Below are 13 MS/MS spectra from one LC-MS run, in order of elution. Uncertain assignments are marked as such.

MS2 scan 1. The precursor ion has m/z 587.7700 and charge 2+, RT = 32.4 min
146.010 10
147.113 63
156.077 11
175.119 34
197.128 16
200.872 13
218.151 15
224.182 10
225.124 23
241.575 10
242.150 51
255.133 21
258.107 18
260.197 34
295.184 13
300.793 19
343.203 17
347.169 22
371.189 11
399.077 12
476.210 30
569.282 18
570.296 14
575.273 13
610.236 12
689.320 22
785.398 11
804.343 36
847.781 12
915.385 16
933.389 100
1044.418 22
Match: LQEDNVEGDR
Estimated confidence: firm, 99%
PTMs: none
Precursor mass error: -0.6 ppm
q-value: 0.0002
From protein: Nucleoporin 205 (Nup205, A0A8I5ZJ67)
Location: 1774-1783
Explained peaks:
y_1+	175.119
b_2-NH3+	225.124
b_2+	242.150
int QE	258.107
a_3+	343.203
y_3+	347.169
b_3+	371.189
y_4+	476.210
y_5+	575.273
y_6+	689.320
y_7+	804.343
y_8-H2O+	915.385
y_8+	933.389
y_9-NH3+	1044.418

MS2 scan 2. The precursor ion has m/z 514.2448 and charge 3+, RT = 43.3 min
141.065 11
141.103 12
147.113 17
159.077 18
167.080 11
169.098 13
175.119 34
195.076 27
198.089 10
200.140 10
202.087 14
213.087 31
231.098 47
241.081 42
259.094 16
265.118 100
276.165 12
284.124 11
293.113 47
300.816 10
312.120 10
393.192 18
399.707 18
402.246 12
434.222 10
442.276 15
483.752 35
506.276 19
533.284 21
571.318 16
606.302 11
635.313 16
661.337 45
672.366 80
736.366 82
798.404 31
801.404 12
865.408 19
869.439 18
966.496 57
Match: EEASGTPAHQMNLR
Estimated confidence: firm, 99%
PTMs: none
Precursor mass error: +1.7 ppm
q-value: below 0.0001
From protein: FERM domain containing kindlin 2 (Fermt2, A0A8I6G699)
Location: 658-671
Explained peaks:
y_1+	175.119
a_2+	231.098
b_2-H2O+	241.081
b_2+	259.094
b_3-H2O+	312.120
y_6++	399.707
y_3+	402.246
y_8++	483.752
y_4+	533.284
y_11++	606.302
y_5+	661.337
y_6+	798.404
y_7+	869.439
y_8+	966.496
Probably co-isolated: YETELAM[Oxidation]R, charge 2, m/z 514.74; its peaks: b_2+ 293.113, y_3+ 393.192, y_4+ 506.276, y_6+ 736.366, y_7+ 865.408

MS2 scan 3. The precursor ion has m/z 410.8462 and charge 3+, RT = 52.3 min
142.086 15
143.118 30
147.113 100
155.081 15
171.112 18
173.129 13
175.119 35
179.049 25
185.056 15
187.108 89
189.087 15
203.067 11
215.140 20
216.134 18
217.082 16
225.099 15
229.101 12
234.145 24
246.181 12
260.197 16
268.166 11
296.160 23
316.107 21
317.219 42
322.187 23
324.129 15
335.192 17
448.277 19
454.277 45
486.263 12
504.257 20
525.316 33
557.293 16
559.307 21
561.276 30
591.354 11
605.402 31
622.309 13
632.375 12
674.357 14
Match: DVSETHFVHC[Carbamidomethyl]
Estimated confidence: tentative, 60%
Alternatives: anything else (tentative, 40%)
Explained peaks:
y_1+	179.049
a_2+	187.108
y_2+	316.107

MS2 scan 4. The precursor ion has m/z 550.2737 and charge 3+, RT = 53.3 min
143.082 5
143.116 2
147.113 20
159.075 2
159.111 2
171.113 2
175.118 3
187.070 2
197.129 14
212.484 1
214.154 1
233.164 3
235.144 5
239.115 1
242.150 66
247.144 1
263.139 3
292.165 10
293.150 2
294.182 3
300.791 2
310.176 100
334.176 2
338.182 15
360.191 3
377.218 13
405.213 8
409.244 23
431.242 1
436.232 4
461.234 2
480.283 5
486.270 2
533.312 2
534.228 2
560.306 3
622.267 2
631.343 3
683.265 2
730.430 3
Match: GETHEEVHSVLHFK
Estimated confidence: good, 90%
PTMs: none
Precursor mass error: -0.8 ppm
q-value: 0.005
From protein: Heparin cofactor 2 (Serpind1, Q64268)
Location: 151-164
Explained peaks:
y_1+	147.113
a_2+	159.075
b_2+	187.070
y_2+	294.182
y_3+	431.242
b_6+	683.265
y_6+	730.430

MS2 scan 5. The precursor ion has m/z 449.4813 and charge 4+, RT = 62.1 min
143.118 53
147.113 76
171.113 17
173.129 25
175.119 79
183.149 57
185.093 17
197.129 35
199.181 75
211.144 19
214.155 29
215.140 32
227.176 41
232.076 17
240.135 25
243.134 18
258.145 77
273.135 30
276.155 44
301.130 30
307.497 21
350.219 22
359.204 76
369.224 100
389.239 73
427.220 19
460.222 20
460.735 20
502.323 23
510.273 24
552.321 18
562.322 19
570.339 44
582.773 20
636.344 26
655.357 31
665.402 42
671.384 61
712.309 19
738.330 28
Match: HYKDGHPITDELLEK
Estimated confidence: firm, 99%
PTMs: none
Precursor mass error: +0.7 ppm
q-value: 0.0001
From protein: Neurolysin, mitochondrial (Nln, P42676)
Location: 548-562
Explained peaks:
y_1+	147.113
y_2-H2O+	258.145
a_2+	273.135
y_2+	276.155
b_2+	301.130
y_3+	389.239
int PITD	427.220
y_4+	502.323
b_10++	582.773
b_6+	738.330

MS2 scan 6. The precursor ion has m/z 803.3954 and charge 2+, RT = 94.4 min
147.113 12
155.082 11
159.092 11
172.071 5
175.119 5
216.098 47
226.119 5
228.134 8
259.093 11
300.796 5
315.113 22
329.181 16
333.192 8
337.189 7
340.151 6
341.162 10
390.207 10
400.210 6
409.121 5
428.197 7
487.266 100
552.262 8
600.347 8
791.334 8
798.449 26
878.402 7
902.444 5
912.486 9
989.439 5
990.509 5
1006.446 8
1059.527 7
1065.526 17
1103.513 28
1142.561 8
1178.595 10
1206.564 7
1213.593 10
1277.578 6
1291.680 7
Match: TNLAM[Oxidation]M[Oxidation]NPTLPGWK
Estimated confidence: firm, 99%
PTMs: oxidation on M5 and oxidation on M6
Precursor mass error: +4.5 ppm
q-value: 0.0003
From protein: Phosphoenolpyruvate carboxykinase, cytosolic [GTP] (Pck1, P07379)
Location: 291-304
Explained peaks:
y_1+	147.113
int PG	155.082
W immonium	159.092
b_2+	216.098
int NL	228.134
b_3+	329.181
y_2+	333.192
int PGW	341.162
int M[Oxidation]M[Oxidation]N	409.121
y_4+	487.266
y_5+	600.347
y_7+	798.449
y_8+	912.486
y_9+	1059.527
y_10-CH4SO+	1142.561
y_10+	1206.564

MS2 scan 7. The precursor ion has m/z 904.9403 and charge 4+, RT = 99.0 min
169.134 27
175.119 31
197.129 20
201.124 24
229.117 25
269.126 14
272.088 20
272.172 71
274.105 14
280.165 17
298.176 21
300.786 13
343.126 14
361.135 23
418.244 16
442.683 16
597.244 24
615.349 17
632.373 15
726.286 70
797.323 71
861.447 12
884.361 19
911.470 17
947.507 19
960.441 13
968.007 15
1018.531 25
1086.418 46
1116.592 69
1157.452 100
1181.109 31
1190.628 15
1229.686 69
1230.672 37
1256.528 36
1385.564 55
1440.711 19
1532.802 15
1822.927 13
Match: HAC[Carbamidomethyl]DLEASSDAVEPVTLTSTSSEPGKDTVTISGVR
Estimated confidence: firm, 99%
PTMs: carbamidomethylation on C3
Precursor mass error: +3.1 ppm
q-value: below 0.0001
From protein: Lipopolysaccharide-responsive and beige-like anchor protein (Lrba, A0A0G2JYR4)
Location: 1041-1075
Explained peaks:
int PV-CO	169.134
y_1+	175.119
int PV	197.129
int VT	201.124
int DL	229.117
int SDA	274.105
int PVT-H2O	280.165
int PVT	298.176
int ASSD	361.135
y_4+	418.244
b_8++	442.683
b_5+	597.244
y_12++	615.349
y_6+	632.373
b_6+	726.286
b_7+	797.323
b_8+	884.361
y_18++	911.470
y_9+	947.507
y_19++	968.007
y_20++	1018.531
b_10+	1086.418
y_22++	1116.592
b_11+	1157.452
y_23++	1181.109
y_12+	1229.686
b_12+	1256.528
b_13+	1385.564
y_15+	1532.802

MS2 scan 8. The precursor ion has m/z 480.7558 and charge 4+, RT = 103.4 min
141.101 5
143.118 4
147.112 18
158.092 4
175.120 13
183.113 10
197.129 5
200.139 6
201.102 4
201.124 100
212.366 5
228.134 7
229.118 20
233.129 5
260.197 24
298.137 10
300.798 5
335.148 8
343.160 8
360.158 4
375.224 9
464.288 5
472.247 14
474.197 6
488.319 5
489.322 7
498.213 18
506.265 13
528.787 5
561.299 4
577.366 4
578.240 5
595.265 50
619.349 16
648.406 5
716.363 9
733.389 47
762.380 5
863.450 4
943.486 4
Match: HHFLHSLALLGVPYC[Carbamidomethyl]R
Estimated confidence: good, 90%
PTMs: carbamidomethylation on C15
Precursor mass error: -2.5 ppm
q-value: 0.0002
Explained peaks:
y_1-NH3+	158.092
y_1+	175.120
y_4++	298.137
y_2+	335.148
b_8++	472.247
y_3+	498.213
b_9++	528.787
y_4-NH3+	578.240
y_4+	595.265
b_8+	943.486

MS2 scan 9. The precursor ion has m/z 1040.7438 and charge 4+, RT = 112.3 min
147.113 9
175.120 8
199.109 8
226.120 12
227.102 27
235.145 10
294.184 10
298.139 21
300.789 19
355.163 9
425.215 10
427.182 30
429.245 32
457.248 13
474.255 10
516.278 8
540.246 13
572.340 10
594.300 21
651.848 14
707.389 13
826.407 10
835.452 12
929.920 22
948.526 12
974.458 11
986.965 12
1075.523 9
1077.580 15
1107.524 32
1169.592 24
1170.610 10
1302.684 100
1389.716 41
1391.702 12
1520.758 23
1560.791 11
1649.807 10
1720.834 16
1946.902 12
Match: STVHDQEHIM[Oxidation]EHLEGVINQPEAEMSPQELQLHYFK
Estimated confidence: firm, 99%
PTMs: oxidation on M10
Precursor mass error: +1.1 ppm
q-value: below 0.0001
From protein: Multiple coagulation factor deficiency protein 2 homolog (Mcfd2, Q8K5B3)
Location: 43-77
Explained peaks:
y_1+	147.113
int PE-CO	199.109
int QP	226.120
int PE	227.102
y_2+	294.184
int PEA	298.139
int QPE	355.163
b_4+	425.215
int PEAE	427.182
y_3+	457.248
b_5+	540.246
y_4+	594.300
y_10++	651.848
y_5+	707.389
y_6+	835.452
b_16++	929.920
y_7+	948.526
y_8+	1077.580
b_19++	1107.524
y_10+	1302.684
y_11+	1389.716
y_12+	1520.758
y_13+	1649.807
y_14+	1720.834
y_16+	1946.902

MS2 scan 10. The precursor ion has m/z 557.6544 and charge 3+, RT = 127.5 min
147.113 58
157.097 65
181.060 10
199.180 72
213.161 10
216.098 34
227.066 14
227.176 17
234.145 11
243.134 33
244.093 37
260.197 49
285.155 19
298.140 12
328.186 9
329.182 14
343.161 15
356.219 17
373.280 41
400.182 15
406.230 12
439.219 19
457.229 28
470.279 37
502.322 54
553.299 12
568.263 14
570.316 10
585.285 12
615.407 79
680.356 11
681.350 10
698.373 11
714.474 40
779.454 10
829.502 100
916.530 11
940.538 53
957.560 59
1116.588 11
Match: LITNLAEHILFTASK
Estimated confidence: firm, 99%
PTMs: none
Precursor mass error: +0.6 ppm
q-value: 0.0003
From protein: Glycerol-3-phosphate acyltransferase 1, mitochondrial (Gpam, A6JHY2)
Location: 464-478
Explained peaks:
y_1+	147.113
a_2+	199.180
b_2+	227.176
y_2+	234.145
y_4+	406.230
y_5+	553.299
y_8+	916.530
Probably co-isolated: GVQDVLEILK, charge 2, m/z 557.33; its peaks: b_2+ 157.097, y_2+ 260.197, b_3+ 285.155, y_3+ 373.280, b_4+ 400.182, y_4+ 502.322, y_5+ 615.407, y_6+ 714.474, y_7+ 829.502, y_8+ 957.560

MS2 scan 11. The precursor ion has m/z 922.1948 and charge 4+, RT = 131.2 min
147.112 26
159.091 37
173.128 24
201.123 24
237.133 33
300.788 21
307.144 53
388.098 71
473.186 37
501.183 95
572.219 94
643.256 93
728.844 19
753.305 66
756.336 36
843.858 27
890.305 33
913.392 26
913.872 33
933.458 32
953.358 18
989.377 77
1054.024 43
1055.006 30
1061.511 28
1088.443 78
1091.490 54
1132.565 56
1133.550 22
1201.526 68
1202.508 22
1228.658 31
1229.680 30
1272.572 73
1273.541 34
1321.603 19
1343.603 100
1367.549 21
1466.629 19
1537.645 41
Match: THTPDSC[Carbamidomethyl]PGWLDVLPFVVPHRPTNVESC[Carbamidomethyl]PENK
Estimated confidence: tentative, 60%
Alternatives: anything else (tentative, 40%)
Explained peaks:
y_1+	147.112
W immonium	159.091
y_18++	1054.024
b_12+	1367.549
b_13+	1466.629

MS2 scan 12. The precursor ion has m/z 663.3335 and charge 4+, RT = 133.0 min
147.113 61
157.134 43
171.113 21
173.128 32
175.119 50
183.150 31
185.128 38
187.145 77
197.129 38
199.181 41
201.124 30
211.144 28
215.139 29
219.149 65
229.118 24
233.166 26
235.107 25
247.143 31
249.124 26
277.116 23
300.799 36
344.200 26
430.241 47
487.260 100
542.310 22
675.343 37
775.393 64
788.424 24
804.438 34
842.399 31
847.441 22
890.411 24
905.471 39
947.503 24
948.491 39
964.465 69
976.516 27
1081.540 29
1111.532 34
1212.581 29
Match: LAAQYGALVFVDEC[Carbamidomethyl]HATGFLGPTGR
Estimated confidence: good, 90%
PTMs: carbamidomethylation on C14
Precursor mass error: +1.5 ppm
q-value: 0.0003
From protein: Glycine C-acetyltransferase (Gcat, A0A0G2K2Q2)
Location: 217-241
Explained peaks:
a_2+	157.134
y_1+	175.119
b_2+	185.128
y_4+	430.241
y_5+	487.260
b_7+	675.343
b_8+	788.424
y_8+	804.438
y_9+	905.471
y_10+	976.516

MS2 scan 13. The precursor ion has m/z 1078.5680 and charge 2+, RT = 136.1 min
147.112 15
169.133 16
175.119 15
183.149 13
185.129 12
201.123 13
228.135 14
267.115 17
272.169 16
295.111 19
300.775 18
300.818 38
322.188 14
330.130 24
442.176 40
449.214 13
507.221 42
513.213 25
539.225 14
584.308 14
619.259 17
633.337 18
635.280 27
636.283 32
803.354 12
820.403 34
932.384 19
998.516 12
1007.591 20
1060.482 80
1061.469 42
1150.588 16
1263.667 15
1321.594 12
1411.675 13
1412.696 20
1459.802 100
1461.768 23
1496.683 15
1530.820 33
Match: M[Oxidation]FFALAPVLSLNFASGPMVK
Estimated confidence: good, 90%
PTMs: oxidation on M1
Precursor mass error: +0.2 ppm
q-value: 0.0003
From protein: Lysosomal acid lipase/cholesteryl ester hydrolase (Lipa, Q64194)
Location: 194-213
Explained peaks:
y_1+	147.112
a_2+	267.115
b_2+	295.111
b_3+	442.176
b_4-CH4SO+	449.214
b_4+	513.213
b_6-CH4SO+	633.337
y_11+	1150.588
y_12+	1263.667
y_14+	1459.802
y_15+	1530.820

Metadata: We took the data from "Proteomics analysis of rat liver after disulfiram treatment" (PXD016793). Biological source: Rattus norvegicus. Digestion protease: trypsin. The instrument in this experiment was Q Exactive; ions were fragmented by HCD.